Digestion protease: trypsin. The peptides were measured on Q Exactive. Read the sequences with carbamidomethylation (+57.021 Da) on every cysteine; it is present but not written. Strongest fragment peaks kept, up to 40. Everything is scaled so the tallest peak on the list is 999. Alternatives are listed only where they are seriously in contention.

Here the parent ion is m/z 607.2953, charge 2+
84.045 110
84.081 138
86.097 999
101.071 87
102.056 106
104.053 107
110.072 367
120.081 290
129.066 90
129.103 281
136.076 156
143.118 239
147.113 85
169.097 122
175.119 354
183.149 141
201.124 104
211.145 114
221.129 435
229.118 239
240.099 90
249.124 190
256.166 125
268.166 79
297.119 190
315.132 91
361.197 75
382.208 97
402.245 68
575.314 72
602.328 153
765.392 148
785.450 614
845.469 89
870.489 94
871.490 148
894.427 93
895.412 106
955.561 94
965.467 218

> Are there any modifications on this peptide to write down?
No, none to report.

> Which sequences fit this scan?
#1 TFAEYAEGLGR - 0.99

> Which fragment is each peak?
Imm-E-H2O 84.045, Imm-L/I 86.097, Imm-E 102.056, Imm-F 120.081, Imm-Y 136.076, y1 175.119, a2 221.129, b2 249.124, y4 402.245, y6 602.328, y7 765.392, y8 894.427, y9 965.467

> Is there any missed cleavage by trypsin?
The peptide contains none.

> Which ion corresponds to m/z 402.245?
The ion observed at m/z 402.245 is y4. It represents the last 4 residues (GLGR), charge 1+.